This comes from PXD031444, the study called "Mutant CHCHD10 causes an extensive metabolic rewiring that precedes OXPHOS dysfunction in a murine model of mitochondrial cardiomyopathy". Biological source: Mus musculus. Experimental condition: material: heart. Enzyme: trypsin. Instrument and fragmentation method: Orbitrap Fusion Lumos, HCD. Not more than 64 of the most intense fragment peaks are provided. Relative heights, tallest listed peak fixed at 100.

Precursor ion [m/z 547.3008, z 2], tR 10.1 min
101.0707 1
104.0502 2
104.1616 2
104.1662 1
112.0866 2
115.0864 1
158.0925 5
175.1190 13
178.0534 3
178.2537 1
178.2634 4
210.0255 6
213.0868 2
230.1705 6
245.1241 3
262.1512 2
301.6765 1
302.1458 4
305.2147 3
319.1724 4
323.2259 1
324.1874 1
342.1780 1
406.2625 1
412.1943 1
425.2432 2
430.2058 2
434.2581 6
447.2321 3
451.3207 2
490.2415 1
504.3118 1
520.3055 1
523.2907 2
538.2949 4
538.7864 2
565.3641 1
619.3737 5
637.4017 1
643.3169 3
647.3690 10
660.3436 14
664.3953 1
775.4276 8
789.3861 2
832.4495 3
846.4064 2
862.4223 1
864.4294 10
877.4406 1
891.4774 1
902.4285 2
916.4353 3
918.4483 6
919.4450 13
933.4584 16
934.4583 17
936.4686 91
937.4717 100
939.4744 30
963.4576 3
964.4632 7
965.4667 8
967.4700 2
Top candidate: [TMTpro]-ENVQGSR (0.99)
Calculated monoisotopic mass: 1092.5848 Da
Mass error: +2.0 ppm
Matched intensity: 22%
Bonds covered: 5 of 6
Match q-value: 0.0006
Protein: Laminin subunit alpha-5 (Lama5, Q61001)
Taxon: Mus musculus
Order taken from the database: N2-V3
Peak assignments: y1 (175.12); y2 (262.15); y3 (319.17); y4 (447.23); y6 (660.34); b1 (434.26); b3 (647.37); b4 (775.43); b5 (832.45); y1-NH3 (158.09); y2-NH3 (245.12); y3-NH3 (302.15); y4-NH3 (430.21); y6-NH3 (643.32); a1 (406.26); a2 (520.31); a3 (619.37); parent-H2O²⁺ (538.29); parent-NH3²⁺ (538.79); NVQ internal (342.18); Q immonium (101.07); R-NH3 immonium (112.09); tag ion (305.21)